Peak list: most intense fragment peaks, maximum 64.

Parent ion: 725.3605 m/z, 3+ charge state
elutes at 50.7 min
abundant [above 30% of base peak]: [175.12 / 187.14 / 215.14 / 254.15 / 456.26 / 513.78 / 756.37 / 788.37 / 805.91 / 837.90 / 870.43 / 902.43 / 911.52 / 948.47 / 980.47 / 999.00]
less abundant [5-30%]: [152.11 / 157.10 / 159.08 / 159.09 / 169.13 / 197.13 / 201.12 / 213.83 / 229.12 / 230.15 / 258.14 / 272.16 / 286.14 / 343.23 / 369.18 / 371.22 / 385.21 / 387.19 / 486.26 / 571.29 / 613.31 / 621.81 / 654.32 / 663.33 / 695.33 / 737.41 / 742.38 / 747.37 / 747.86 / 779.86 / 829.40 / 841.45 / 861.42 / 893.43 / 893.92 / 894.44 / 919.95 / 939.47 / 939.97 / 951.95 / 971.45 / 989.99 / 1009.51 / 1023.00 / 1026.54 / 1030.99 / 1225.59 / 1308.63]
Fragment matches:
GV internal	157.10
TG internal	159.08
immonium W	159.09
y1	175.12
a2	187.14
b2-18	197.13
VE-28 internal	201.12
b2	215.14
VE internal	229.12
b3-18	254.15
TGV internal	258.14
b3	272.16
GVE internal	286.14
y3-17	371.22
GVEV internal	385.21
TGVE internal	387.19
y8^2+	456.26
y9^2+	513.78
y10^2+	571.29
y11-17^2+	613.31
y11^2+	621.81
y12-64^2+	663.33
y12^2+	695.33
y13-64^2+	756.37
y13-17^2+	779.86
y13^2+	788.37
y14-64^2+	805.91
y14^2+	837.90
y15-64^2+	870.43
y15-18^2+	893.43
b16^2+	893.92
y15^2+	902.43
y8	911.52
y17-64^2+	948.47
y16^2+	951.95
y17^2+	980.47
y18-64^2+	999.00
y9-17	1009.51
y9	1026.54
y18^2+	1030.99
y11-17	1225.59
Putative peptide: ITGVEVWM[Oxidation]TDDSSHLVGRR
P(correct): 99%
Could also be: nothing close
Mods: oxidation on M8 | Matched intensity: 85% | Bond coverage: 13 of 18 | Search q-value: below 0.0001 | Protein match: Jacalin-type lectin domain-containing protein (DPMN_032081, A0A9D4M163) | Residues: 81-99 | Protein's organism: Dreissena polymorpha | Order not fixed by the main ion series: S12-V16, G17-R18

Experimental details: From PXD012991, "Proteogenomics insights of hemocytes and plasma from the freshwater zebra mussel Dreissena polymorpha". Sample species: Dreissena polymorpha. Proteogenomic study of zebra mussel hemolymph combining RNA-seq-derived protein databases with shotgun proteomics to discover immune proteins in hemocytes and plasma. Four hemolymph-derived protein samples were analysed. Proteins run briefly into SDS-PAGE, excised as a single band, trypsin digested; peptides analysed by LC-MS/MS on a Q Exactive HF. The peptides come from proteins digested with trypsin.